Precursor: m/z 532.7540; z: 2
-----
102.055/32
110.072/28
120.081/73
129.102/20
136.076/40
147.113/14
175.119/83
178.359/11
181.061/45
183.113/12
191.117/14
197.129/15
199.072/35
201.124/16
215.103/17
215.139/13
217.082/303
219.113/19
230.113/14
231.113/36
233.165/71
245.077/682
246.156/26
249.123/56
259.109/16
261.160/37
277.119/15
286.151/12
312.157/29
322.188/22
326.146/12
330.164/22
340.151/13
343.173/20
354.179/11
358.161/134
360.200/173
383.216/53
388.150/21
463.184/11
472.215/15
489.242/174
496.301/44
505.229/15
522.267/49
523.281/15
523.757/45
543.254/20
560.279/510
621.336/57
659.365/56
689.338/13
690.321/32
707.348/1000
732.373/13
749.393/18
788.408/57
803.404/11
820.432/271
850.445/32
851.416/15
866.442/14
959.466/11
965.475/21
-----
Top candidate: DEIFAEGQR
Match probability: 0.99
Alternatives: -
PTMs: none; Explained intensity: 79%; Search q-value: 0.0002; Organism: Vibrio cholerae; Precursor neutral mass: 1063.493 Da; Order taken from the database: D1-E2, G7-Q8
Ions assigned: 707.348 = y6, 245.077 = b2, 560.279 = y5, 217.082 = a2, 820.432 = y7, 489.242 = y4, 360.200 = y3, 358.161 = b3, 175.119 = y1, 120.081 = Imm-F, 233.165 = int IF-CO, 261.160 = int IF, 690.321 = y6-NH3, 102.055 = Imm-E, 330.164 = a3, 343.173 = y3-NH3, 543.254 = y5-NH3, 219.113 = int FA, 505.229 = b4, 472.215 = y4-NH3, 191.117 = int FA-CO, 689.338 = y6-H2O, 340.151 = b3-H2O, 286.151 = y2-NH3, 803.404 = y7-NH3, 354.179 = y6 2+

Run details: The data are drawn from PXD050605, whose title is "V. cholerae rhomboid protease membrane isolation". Sample species: Vibrio cholerae O1 biovar El Tor str. N16961. For digestion, trypsin was used. What were the spectra measured on? Orbitrap Fusion Lumos.